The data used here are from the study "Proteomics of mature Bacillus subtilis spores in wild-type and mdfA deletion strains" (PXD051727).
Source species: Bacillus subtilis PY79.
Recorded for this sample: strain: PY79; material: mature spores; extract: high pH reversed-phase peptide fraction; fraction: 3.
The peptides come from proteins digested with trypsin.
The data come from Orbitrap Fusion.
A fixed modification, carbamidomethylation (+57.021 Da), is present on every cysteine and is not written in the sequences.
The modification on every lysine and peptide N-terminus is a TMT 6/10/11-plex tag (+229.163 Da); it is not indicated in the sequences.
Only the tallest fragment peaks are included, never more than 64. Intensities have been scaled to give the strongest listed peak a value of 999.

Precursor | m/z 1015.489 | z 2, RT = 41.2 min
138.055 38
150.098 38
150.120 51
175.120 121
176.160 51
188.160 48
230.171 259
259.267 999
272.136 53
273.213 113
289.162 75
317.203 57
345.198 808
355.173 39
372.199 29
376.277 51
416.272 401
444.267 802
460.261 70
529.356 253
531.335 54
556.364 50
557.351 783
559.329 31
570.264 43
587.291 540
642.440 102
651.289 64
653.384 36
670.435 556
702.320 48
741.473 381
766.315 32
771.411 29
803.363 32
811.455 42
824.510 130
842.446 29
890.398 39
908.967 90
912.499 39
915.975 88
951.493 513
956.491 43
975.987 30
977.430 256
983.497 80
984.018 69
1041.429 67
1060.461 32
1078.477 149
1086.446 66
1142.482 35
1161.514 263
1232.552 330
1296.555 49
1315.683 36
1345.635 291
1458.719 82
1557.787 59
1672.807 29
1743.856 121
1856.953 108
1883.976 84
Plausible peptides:
1. DVILAM[Oxidation]TSSTDSQM[Oxidation]NR (99%)
PTMs: oxidation on M6 and oxidation on M14 | Cleavages seen: 11 of 15 | Organism: Bacillus subtilis | Neutral mass: 2028.963 Da | Residues whose order the peaks leave open: S8-T10, S12-M14
Explained peaks:
ion	m/z
y1	175.120
cleaved tag	230.171
y2-NH3	272.136
y2	289.162
a1	317.203
b1	345.198
y3-CH4SO	372.199
a2	416.272
b2	444.267
a3	529.356
b3	557.351
y5-CH4SO	587.291
a4	642.440
y5	651.289
b4	670.435
y6-CH4SO	702.320
b5	741.473
y6	766.315
y7-CH4SO	803.363
b6-CH4SO	824.510
y8-CH4SO	890.398
y9-CH4SO	977.430
p-CH4SO^2	983.497
y9	1041.429
y10-CH4SO	1078.477
y10	1142.482
y12-CH4SO	1296.555